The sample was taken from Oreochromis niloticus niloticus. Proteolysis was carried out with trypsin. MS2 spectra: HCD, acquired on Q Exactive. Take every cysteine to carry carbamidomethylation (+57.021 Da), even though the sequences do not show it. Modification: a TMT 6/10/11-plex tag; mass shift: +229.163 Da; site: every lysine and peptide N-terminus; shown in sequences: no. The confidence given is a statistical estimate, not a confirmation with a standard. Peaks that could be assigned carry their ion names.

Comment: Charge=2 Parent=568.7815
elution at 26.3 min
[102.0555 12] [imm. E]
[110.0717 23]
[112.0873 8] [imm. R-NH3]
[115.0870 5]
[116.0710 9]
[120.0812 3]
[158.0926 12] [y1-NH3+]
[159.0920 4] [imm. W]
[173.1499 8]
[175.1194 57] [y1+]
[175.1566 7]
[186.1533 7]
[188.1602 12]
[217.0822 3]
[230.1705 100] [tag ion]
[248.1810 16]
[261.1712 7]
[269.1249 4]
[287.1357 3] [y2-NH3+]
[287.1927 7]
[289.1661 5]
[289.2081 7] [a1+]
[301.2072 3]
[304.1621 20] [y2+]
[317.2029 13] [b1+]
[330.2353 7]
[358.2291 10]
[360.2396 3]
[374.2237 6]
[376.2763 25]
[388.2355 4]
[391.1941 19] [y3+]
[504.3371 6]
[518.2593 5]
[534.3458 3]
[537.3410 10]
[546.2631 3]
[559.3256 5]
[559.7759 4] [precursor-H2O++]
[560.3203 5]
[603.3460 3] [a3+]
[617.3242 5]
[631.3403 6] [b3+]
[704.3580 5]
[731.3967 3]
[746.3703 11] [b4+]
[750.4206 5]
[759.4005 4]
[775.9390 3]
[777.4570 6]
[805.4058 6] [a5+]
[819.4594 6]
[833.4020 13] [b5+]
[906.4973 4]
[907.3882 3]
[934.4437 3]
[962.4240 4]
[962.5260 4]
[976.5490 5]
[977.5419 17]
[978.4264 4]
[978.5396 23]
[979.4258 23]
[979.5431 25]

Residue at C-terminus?
It is arginine (R).

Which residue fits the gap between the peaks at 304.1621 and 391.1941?
It works out to 87.0320, which fits serine (S) (residue mass 87.0320).

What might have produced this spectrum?
SWQDSER 90%

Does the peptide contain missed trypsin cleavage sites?
No missed sites.

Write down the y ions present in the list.
y1, y2 and y3.